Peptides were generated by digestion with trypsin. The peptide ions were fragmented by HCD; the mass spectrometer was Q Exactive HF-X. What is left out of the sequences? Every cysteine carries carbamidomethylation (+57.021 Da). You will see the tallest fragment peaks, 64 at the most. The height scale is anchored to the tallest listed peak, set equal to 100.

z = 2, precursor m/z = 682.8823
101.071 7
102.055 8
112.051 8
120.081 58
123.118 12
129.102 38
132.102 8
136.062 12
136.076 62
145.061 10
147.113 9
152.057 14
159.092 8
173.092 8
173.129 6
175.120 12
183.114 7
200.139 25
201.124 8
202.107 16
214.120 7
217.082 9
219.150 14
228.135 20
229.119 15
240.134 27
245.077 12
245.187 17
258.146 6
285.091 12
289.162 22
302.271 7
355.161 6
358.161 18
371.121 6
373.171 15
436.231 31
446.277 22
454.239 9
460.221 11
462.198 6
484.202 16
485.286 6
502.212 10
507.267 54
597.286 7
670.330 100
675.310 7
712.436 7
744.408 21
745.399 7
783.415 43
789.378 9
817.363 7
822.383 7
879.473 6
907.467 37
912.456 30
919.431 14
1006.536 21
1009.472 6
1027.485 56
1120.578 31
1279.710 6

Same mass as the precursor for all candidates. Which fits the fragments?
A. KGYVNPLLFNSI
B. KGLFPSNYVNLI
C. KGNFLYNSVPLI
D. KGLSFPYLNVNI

Chosen: B (KGLFPSNYVNLI). Matching b and y ions: 1 for A, 8 for B, 3 for C and 1 for D.

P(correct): 0.99
Fragment assignments: 132.102 [y1]; 245.187 [y2]; 446.277 [b4]; 744.408 [b7]; 907.467 [b8]; 454.239 [b8 2+]; 1006.536 [b9]; 1120.578 [b10]; 879.473 [a8]; 462.198 [internal PSNY]; 675.310 [internal PSNYVN]; 120.081 [F immonium]; 136.076 [Y immonium]